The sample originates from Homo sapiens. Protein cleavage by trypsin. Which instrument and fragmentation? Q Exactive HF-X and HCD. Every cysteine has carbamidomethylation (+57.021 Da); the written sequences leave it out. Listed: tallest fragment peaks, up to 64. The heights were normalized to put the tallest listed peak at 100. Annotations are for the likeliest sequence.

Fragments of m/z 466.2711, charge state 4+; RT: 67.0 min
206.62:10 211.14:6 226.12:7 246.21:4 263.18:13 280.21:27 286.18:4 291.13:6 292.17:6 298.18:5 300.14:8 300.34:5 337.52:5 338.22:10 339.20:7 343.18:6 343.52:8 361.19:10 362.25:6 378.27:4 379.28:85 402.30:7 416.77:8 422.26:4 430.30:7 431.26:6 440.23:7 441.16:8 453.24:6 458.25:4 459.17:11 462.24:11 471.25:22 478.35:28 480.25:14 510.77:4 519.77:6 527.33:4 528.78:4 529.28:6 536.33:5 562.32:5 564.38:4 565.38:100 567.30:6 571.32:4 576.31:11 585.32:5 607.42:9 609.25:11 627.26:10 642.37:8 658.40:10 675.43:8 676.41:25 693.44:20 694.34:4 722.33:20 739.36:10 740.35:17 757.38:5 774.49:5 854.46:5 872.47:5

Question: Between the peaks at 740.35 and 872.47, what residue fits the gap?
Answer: They sit 132.12 apart, and that matches lysine (K) with a SILAC label (residue mass 132.12).

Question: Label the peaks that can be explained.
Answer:
* 280.21 = y2 +VR(+6.02)
* 379.28 = y3 +V
* 478.35 = y4 +V
* 565.38 = y5 +S
* 693.44 = y6 +Q
* 292.17 = b2 +ER(+6.02)
* 459.17 = b3 +S(+79.97)
* 627.26 = b5 +PA
* 740.35 = b6 +L
* 872.47 = b7 +K(+4.03)
* 480.25 = b8(2+) +S
* 528.78 = b9(2+) +P
* 585.32 = b10(2+) +L
* 462.24 = b12(3+) +QS
* 263.18 = y2-NH3
* 362.25 = y3-NH3
* 675.43 = y6-H2O
* 676.41 = y6-NH3
* 338.22 = y6-H2O(2+)
* 361.19 = b3-H3PO4
* 441.16 = b3-H2O
* 458.25 = b4-H3PO4
* 529.28 = b5-H3PO4
* 609.25 = b5-H2O
* 642.37 = b6-H3PO4
* 722.33 = b6-H2O
* 774.49 = b7-H3PO4
* 854.46 = b7-H2O
* 431.26 = b8-H3PO4(2+)
* 471.25 = b8-H2O(2+)
* 519.77 = b9-H2O(2+)
* 536.33 = b10-H3PO4(2+)
* 576.31 = b10-H2O(2+)
* 211.14 = int. PL
* 246.21 = int. LK(+4.03)
* 286.18 = int. SVV
* 298.18 = int. SPL
* 339.20 = int. PLQ
* 430.30 = int. LK(+4.03)SP

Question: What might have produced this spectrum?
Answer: ER(+6.02)S(+79.97)PALK(+4.03)SPLQSVVVR(+6.02)
Confidence in the match: 0.99

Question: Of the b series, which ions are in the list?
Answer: b2, b3, b5, b6, b7, b8, b9, b10 and b12.

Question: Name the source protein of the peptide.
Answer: Thyroid hormone receptor-associated protein 3 (THRAP3, Q9Y2W1), residues 246 to 261.

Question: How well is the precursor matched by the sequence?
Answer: The mass error is +1.4 ppm, as the calculated m/z is 466.2705.